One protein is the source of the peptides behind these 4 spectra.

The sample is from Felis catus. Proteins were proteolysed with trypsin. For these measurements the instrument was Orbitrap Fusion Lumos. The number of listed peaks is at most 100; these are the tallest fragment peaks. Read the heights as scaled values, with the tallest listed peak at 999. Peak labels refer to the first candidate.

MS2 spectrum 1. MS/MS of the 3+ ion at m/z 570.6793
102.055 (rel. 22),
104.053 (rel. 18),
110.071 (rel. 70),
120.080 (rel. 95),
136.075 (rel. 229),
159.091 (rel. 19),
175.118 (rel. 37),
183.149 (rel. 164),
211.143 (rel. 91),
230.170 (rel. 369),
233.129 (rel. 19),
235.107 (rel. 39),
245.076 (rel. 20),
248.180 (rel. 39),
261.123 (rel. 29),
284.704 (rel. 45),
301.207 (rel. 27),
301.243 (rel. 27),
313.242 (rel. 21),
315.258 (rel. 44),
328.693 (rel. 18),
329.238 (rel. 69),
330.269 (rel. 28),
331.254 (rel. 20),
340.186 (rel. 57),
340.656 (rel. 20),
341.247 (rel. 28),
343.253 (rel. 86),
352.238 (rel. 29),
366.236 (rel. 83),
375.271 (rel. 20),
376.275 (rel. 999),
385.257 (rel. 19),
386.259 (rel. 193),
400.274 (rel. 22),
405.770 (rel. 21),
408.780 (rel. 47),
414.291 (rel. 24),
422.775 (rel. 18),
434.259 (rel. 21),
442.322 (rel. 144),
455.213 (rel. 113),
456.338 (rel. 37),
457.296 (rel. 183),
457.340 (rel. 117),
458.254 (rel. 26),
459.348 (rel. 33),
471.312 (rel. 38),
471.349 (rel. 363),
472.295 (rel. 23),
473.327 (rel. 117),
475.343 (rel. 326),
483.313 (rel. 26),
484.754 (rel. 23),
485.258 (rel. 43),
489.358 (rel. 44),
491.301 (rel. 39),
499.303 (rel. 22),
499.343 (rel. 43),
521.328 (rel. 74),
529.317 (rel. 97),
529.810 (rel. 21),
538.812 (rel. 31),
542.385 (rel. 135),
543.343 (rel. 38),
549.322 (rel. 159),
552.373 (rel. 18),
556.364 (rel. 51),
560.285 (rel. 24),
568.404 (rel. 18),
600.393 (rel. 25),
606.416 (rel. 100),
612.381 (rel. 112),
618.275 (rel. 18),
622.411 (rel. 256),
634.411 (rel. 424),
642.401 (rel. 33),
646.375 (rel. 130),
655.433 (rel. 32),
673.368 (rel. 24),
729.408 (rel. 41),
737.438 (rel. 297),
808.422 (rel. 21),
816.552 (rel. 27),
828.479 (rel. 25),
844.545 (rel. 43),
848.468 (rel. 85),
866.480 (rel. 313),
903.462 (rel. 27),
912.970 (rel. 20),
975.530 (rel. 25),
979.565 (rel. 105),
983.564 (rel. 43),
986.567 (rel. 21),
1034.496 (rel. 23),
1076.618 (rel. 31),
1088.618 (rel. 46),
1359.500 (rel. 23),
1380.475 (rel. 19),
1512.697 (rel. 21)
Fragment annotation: 376.28: y1 +K[TMT6plex], 475.34: y2 +V, 622.41: y3 +F, 737.44: y4 +D, 866.48: y5 +E, 979.57: y6 +L, 1076.62: y7 +P, 538.81: y7 2+, 471.35: b2 +LK[TMT6plex], 634.41: b3 +Y, 366.24: b4 2+ +P, 844.55: b5 +L, 422.78: b5 2+, 1088.62: b7 +ED, 848.47: y5-H2O, 529.81: y7-H2O 2+, 606.42: a3, 816.55: a5, 183.15: PL-CO internal, 211.14: PL internal, 233.13: YP-CO internal, 245.08: ED internal, 261.12: YP internal, 340.19: PLE internal, 455.21: PLED internal, 521.33: K[TMT6plex]Y internal, 102.06: E immonium, 120.08: F immonium, 136.08: Y immonium, 230.17: cleaved tag
Call: LK[TMT6plex]YPLEDFVK[TMT6plex], probability 0.99

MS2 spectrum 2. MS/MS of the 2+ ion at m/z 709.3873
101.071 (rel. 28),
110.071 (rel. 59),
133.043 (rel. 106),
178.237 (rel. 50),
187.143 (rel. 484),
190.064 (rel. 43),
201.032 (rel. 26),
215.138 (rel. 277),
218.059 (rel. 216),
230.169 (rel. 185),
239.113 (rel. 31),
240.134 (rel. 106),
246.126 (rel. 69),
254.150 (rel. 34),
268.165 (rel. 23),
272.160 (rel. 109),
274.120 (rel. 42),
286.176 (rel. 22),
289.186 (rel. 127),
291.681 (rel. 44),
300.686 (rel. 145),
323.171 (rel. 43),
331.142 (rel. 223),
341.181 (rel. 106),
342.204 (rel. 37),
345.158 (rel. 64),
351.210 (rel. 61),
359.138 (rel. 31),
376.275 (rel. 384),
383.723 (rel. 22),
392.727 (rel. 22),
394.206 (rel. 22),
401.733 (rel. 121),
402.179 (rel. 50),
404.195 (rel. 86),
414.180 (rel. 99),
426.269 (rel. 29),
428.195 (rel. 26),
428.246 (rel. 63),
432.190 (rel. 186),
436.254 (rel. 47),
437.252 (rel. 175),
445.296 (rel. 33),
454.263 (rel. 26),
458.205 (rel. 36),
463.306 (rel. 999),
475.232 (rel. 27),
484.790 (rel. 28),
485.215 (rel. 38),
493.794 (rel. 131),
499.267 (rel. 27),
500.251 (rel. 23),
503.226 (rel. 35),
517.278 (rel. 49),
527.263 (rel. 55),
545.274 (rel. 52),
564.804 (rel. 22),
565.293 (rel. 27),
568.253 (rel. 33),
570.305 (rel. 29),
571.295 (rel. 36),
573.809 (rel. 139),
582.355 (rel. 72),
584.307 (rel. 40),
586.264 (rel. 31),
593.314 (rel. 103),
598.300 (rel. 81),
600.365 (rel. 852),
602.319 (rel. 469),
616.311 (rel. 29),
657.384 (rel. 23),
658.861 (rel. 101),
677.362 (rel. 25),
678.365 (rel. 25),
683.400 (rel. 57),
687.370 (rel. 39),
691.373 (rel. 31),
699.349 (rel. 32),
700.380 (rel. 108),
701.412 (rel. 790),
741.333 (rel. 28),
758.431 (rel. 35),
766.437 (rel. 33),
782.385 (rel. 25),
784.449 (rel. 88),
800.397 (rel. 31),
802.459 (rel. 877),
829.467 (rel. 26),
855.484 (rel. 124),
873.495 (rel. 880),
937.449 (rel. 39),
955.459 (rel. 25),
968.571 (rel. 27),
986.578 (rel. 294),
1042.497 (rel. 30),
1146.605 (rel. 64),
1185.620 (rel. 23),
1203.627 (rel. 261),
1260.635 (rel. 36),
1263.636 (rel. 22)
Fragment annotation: 376.28: y1 +K[TMT6plex], 463.31: y2 +S, 600.37: y3 +H, 701.41: y4 +T, 802.46: y5 +T, 401.73: y5 2+, 873.50: y6 +A, 437.25: y6 2+, 986.58: y7 +L, 493.79: y7 2+, 1146.61: y8 +C[Carbamidomethyl], 573.81: y8 2+, 1203.63: y9 +G, 602.32: y9 2+, 658.86: y10 2+ +L, 215.14: b2 +TL, 272.16: b3 +G, 432.19: b4 +C[Carbamidomethyl], 545.27: b5 +L, 616.31: b6 +A, 955.46: b9 +TTH, 1042.50: b10 +S, 445.30: y2-H2O, 582.36: y3-H2O, 683.40: y4-H2O, 784.45: y5-H2O, 392.73: y5-H2O 2+, 855.48: y6-H2O, 428.25: y6-H2O 2+, 968.57: y7-H2O, 484.79: y7-H2O 2+, 564.80: y8-H2O 2+, 565.29: y8-NH3 2+, 1185.62: y9-H2O, 593.31: y9-H2O 2+, 254.15: b3-H2O, 414.18: b4-H2O, 527.26: b5-H2O, 598.30: b6-H2O, 699.35: b7-H2O, 800.40: b8-H2O, 937.45: b9-H2O, 187.14: a2, 404.20: a4, 517.28: a5, 700.38: precursor-H2O 2+, 190.06: GC[Carbamidomethyl]-CO internal, 218.06: GC[Carbamidomethyl] internal, 239.11: TH internal, 246.13: C[Carbamidomethyl]L-CO internal, 268.17: LAT-H2O internal, 274.12: C[Carbamidomethyl]L internal, 286.18: LAT internal, 331.14: LGC[Carbamidomethyl] internal, 345.16: C[Carbamidomethyl]LA internal, 402.18: GC[Carbamidomethyl]LA internal, 110.07: H immonium, 133.04: C(cam) immonium, 230.17: cleaved tag
Call: TLGC[Carbamidomethyl]LATTHSK[TMT6plex], probability 0.99

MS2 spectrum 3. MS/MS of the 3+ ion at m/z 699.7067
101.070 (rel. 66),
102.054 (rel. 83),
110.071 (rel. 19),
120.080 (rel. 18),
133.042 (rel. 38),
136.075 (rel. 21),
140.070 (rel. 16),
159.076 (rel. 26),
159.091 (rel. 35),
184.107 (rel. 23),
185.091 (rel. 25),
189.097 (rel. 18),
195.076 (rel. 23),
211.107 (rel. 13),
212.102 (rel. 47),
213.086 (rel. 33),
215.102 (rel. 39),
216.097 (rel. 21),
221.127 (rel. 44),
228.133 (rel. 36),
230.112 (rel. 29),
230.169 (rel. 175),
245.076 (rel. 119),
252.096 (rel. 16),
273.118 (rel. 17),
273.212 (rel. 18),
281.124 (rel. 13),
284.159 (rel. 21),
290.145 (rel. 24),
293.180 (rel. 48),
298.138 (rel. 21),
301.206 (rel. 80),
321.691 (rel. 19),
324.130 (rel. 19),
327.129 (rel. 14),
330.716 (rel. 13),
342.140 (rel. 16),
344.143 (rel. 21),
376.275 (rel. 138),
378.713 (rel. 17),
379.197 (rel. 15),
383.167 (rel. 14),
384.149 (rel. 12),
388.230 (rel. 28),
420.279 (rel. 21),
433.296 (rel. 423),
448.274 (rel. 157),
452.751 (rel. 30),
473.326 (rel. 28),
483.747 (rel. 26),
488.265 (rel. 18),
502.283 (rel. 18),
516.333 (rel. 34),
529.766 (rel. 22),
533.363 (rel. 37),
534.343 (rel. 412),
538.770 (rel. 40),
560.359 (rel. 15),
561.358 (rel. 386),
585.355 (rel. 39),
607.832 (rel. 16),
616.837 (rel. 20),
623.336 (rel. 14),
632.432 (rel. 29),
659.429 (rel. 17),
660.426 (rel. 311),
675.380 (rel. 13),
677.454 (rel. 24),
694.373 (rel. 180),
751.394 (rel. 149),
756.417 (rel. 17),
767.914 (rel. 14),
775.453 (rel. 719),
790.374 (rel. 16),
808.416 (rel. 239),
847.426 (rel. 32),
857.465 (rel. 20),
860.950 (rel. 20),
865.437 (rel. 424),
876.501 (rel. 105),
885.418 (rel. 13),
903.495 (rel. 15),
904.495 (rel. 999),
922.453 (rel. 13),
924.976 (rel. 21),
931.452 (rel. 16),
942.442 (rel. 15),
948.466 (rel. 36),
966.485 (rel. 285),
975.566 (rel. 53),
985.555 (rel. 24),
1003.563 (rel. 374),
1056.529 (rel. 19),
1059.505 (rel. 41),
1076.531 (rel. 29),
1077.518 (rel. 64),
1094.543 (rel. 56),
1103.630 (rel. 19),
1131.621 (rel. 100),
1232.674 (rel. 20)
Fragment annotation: 376.28: y1 +K[TMT6plex], 433.30: y2 +G, 534.34: y3 +T, 694.37: y4 +C[Carbamidomethyl], 751.39: y5 +G, 808.42: y6 +G, 865.44: y7 +G, 966.49: y8 +T, 483.75: y8 2+, 1094.54: y9 +Q, 301.21: b1 +[TMT6plex]-A, 448.27: b2 +F, 561.36: b3 +L, 660.43: b4 +V, 775.45: b5 +D, 904.50: b6 +E, 1003.56: b7 +V, 1131.62: b8 +Q, 1232.67: b9 +T, 516.33: y3-H2O, 847.43: y7-H2O, 948.47: y8-H2O, 1076.53: y9-H2O, 1077.52: y9-NH3, 538.77: y9-H2O 2+, 985.56: b7-H2O, 273.21: a1, 420.28: a2, 533.36: a3, 632.43: a4, 876.50: a6, 975.57: a7, 1103.63: a8, 159.08: TG internal, 212.10: QT-H2O internal, 215.10: VD internal, 216.10: TGG internal, 228.13: VQ internal, 230.11: QT internal, 245.08: DE internal, 273.12: TGGG internal, 344.14: VDE internal, 101.07: Q immonium, 102.05: E immonium, 120.08: F immonium, 133.04: C(cam) immonium, 230.17: cleaved tag
Call: [TMT6plex]-AFLVDEVQTGGGC[Carbamidomethyl]TGK[TMT6plex], probability 0.99

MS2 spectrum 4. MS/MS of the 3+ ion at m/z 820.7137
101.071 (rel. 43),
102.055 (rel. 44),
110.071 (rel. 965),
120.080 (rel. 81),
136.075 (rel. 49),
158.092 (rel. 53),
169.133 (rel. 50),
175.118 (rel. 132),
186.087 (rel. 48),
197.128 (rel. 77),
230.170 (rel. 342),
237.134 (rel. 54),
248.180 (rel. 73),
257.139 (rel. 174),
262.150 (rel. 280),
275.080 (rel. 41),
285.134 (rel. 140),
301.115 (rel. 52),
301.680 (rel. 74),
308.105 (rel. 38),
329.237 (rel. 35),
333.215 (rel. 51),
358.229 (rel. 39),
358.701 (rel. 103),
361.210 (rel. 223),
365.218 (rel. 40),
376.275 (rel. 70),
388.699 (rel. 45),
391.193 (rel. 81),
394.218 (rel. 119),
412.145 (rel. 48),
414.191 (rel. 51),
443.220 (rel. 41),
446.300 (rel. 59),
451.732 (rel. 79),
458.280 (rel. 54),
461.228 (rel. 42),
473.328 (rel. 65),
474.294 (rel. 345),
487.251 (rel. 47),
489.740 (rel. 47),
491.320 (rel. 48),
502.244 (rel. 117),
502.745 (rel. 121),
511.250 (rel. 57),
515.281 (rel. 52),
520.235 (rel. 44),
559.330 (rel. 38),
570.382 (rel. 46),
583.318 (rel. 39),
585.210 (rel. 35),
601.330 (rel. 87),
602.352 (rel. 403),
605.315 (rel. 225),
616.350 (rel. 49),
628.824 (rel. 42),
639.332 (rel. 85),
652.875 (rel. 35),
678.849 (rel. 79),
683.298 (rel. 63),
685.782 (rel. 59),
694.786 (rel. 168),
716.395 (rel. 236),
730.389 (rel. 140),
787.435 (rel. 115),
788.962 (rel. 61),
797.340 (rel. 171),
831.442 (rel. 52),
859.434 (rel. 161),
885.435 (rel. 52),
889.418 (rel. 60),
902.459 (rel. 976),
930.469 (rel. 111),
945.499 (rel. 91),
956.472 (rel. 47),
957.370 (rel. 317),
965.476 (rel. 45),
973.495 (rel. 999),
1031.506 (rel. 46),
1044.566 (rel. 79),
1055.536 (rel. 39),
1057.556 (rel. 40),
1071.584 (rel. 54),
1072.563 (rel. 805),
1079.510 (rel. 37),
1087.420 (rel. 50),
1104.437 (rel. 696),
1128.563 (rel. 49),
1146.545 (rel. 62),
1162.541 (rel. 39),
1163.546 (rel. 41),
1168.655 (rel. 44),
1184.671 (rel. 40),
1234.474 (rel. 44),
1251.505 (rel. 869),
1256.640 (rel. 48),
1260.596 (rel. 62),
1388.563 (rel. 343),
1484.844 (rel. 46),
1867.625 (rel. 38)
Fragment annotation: 175.12: y1 +R, 262.15: y2 +S, 391.19: y3 +E, 520.24: y4 +E, 683.30: y5 +Y, 797.34: y6 +N, 957.37: y7 +C[Carbamidomethyl], 1104.44: y8 +F, 1251.51: y9 +F, 1388.56: y10 +H, 694.79: y10 2+, 361.21: b1 +[TMT6plex]-M, 474.29: b2 +I, 602.35: b3 +Q, 716.40: b4 +N, 787.44: b5 +A, 902.46: b6 +D, 973.50: b7 +A, 1072.56: b8 +V, 605.32: b9 2+ +H, 678.85: b10 2+ +F, 889.42: b13 2+ +FC[Carbamidomethyl]N, 158.09: y1-NH3, 1087.42: y8-NH3, 1234.47: y9-NH3, 685.78: y10-H2O 2+, 885.44: b6-NH3, 956.47: b7-NH3, 1055.54: b8-NH3, 333.22: a1, 446.30: a2, 945.50: a7, 1044.57: a8, 186.09: NA internal, 237.13: VH internal, 257.14: HF-CO internal, 275.08: C[Carbamidomethyl]N internal, 285.13: HF internal, 301.12: NAD internal, 308.11: FC[Carbamidomethyl] internal, 585.21: FC[Carbamidomethyl]NY internal, 101.07: Q immonium, 102.06: E immonium, 110.07: H immonium, 120.08: F immonium, 136.08: Y immonium, 230.17: cleaved tag
Call: [TMT6plex]-MIQNADAVHFFC[Carbamidomethyl]NYEESR, probability 0.99

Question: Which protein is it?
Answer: 4-aminobutyrate aminotransferase, mitochondrial (ABAT, A0ABI7WPM3).

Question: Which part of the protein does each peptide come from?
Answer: MIQNADAVHFFCNYEESR (64-81), TLGCLATTHSK (221-231), LKYPLEDFVK (251-260), AFLVDEVQTGGGCTGK (322-337).

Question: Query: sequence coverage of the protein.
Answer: A total of 55 of 584 residues (9%).